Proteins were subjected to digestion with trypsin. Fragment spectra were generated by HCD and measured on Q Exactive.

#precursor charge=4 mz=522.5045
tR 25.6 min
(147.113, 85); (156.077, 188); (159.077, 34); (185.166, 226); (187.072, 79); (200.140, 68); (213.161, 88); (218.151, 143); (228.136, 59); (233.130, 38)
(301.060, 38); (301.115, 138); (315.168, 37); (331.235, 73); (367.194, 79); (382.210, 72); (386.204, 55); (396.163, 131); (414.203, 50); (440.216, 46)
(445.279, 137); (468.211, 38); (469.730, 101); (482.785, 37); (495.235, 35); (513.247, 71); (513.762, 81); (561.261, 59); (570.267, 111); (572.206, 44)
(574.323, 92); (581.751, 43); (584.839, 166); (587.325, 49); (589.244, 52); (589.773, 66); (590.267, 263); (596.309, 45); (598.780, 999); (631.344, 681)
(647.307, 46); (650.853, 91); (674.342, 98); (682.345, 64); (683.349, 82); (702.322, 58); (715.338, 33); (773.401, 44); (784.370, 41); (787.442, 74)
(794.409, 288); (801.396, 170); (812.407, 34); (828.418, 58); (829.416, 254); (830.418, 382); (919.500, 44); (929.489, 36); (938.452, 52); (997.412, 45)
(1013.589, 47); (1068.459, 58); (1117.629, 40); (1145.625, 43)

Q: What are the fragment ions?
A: 598.780: b(11)^2; 631.344: y(6); 794.409: y(7); 590.267: b(11)-17^2; 185.166: internal-LV-28; 801.396: b(7); 218.151: y(2); 301.115: internal-GEN; 445.279: y(4); 396.163: internal-HSNG; 570.267: b(10)^2; 469.730: b(8)^2; 574.323: y(5); 213.161: internal-LV; 147.113: y(1); 187.072: internal-AD; 331.235: y(3); 513.247: b(9)^2; 200.140: b(2); 589.773: b(11)-18^2; 228.136: internal-NL; 561.261: b(10)-18^2; 702.322: b(6); 589.244: b(5); 938.452: b(8); 647.307: b(12)^2; 773.401: a(7); 784.370: b(7)-17; 315.168: b(3); 159.077: internal-AD-28

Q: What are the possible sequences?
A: KADC(cam)NLVHSNGPYGENLAK (prob. 0.99)

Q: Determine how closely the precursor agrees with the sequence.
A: The calculated value is m/z 522.5048, and the resulting error is -0.6 ppm.